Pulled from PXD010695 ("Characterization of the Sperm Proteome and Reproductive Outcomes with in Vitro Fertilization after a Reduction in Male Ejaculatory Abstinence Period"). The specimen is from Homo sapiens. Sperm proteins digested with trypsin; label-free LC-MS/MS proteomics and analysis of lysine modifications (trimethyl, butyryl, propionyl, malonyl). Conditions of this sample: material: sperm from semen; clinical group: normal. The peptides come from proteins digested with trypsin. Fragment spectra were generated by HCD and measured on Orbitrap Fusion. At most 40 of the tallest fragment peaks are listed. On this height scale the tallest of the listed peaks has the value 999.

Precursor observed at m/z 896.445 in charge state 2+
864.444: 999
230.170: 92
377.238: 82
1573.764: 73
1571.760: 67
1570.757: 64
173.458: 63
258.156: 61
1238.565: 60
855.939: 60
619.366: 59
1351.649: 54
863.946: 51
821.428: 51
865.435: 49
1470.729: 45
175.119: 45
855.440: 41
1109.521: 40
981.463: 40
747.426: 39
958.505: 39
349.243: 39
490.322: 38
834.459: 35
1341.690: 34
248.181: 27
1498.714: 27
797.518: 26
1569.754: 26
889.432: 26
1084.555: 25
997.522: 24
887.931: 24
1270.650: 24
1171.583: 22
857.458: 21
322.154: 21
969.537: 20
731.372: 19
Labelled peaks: 864.444: parent-CH4SO++, 230.170: whole tag, 377.238: b1+, 258.156: y2-CH4SO+, 1238.565: y11-CH4SO+, 619.366: b3+, 1351.649: y12-CH4SO+, 1470.729: b11+, 175.119: y1+, 1109.521: y10-CH4SO+, 981.463: y9-CH4SO+, 747.426: b4+, 349.243: a1+, 490.322: b2+, 834.459: b5+, 1341.690: b10+, 1084.555: b7+, 997.522: b6+, 887.931: parent-NH3++, 1270.650: b9+, 1171.583: b8+, 322.154: y2+, 731.372: y7-CH4SO+
Hits:
1) [+229.1629]-FIEQSYSSVAEM[+15.9949]R, probability 99%
Theoretical neutral mass: 1790.8712 Da; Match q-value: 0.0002; Source protein: Sodium/potassium-transporting ATPase subunit alpha-4 (ATP1A4, Q13733); Protein's organism: Homo sapiens; Order taken from the database: none